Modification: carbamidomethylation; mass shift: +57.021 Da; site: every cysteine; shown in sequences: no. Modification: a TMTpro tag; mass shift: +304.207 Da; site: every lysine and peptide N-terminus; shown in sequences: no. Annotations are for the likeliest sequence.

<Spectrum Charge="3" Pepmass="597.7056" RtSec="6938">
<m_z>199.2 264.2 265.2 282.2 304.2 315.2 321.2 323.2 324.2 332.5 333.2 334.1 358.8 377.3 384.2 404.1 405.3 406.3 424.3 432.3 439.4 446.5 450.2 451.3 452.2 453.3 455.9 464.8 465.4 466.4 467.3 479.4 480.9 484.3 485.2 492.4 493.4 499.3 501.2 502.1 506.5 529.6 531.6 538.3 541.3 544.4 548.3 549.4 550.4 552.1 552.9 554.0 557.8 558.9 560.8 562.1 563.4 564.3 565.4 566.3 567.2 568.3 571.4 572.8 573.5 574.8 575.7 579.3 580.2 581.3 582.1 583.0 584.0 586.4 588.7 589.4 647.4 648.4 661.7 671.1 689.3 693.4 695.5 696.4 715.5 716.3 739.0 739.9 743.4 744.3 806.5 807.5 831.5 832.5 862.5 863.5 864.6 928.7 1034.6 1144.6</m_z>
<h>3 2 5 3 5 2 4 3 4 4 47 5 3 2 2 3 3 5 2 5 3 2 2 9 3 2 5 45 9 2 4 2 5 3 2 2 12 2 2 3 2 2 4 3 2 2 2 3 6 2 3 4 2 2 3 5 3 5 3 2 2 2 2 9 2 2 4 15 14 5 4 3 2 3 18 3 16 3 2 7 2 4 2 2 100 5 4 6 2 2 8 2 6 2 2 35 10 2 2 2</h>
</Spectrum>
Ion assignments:
y1 +K	451.3
y2 +V	550.4
y3 +P	647.4
y5 +PS	831.5
y6(2+) +P	464.8
y7(2+) +G	493.4
b3 +LFQ	693.4
b4 +L	806.5
b5 +G	863.5
b8(2+) +PPS	572.8
y1 isotope	452.2
y3 isotope	648.4
b4 isotope	807.5
y5 isotope	832.5
b5 isotope	864.6
Possible identities: {"LFQLGPPSPVK": "near certain"}
PTMs: only the fixed ones
Formula: C73[13C]14H141N15[15N]4O20
Bond coverage: 7 of 10
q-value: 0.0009
Measured neutral mass: 1790.095 Da

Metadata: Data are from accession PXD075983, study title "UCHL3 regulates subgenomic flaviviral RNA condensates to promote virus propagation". Sample: Homo sapiens. The study asks which host proteins associate with Zika virus subgenomic flaviviral RNA (sfRNA) during infection. HEK293 cells expressing a BoxB-tagged sfRNA or a control RNA motif together with the BASU biotin ligase were infected with Zika virus or mock-infected, and biotinylated proteins were captured on streptavidin and quantified by isobaric-labelled LC-MS/MS. Digestion of the proteins employed trypsin. Data were collected with CID fragmentation on Q Exactive HF. Fragment tolerance: 0.5 m/z.